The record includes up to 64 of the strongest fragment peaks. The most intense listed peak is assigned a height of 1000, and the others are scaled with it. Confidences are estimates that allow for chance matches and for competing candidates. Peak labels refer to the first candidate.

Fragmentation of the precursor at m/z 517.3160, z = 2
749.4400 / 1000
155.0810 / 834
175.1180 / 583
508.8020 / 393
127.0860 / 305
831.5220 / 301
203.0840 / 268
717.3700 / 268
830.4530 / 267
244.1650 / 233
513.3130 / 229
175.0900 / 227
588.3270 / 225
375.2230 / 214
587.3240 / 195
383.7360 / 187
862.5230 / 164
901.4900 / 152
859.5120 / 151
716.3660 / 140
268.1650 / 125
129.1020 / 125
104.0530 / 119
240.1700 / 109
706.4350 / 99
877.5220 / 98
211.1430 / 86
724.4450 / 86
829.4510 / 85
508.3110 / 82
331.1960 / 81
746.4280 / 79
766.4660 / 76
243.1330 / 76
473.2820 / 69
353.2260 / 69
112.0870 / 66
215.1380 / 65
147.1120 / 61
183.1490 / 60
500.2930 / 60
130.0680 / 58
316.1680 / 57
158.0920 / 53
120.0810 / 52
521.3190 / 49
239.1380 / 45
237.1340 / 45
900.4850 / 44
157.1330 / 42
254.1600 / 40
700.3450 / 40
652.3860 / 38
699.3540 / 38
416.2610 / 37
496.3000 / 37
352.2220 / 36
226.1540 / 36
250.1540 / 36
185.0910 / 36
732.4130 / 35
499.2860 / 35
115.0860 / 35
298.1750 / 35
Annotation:
imm R-NH3: 112.0870
a2: 127.0860
b2: 155.0810
y1-NH3: 158.0920
y1: 175.1180
internal-PL-CO: 183.1490
internal-PL: 211.1430
a3: 240.1700
b3-H2O: 250.1540
internal-PR: 254.1600
b3: 268.1650
y6-NH3++: 375.2230
y6++: 383.7360
y3: 416.2610
precursor-H2O++: 508.3110
precursor-NH3++: 508.8020
y4: 513.3130
b5: 521.3190
y5-NH3: 652.3860
b7: 746.4280
y6-NH3: 749.4400
y6: 766.4660
a8: 831.5220
b8: 859.5120
y7-NH3: 862.5230
Call: GPLPRPQLR
Confidence in the match: high
Other candidates: n/a
PTMs: none
Formula: C46H80N16O11
Theoretical neutral mass: 1032.6192 Da
Bond coverage: 6 of 8
Observed mass: 1032.617 Da
Termini: one end was not made by the enzyme
Residues whose order the peaks leave open: G1-P2, P4-R5

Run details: The protease used was trypsin. Instrument used: Q Exactive HF-X.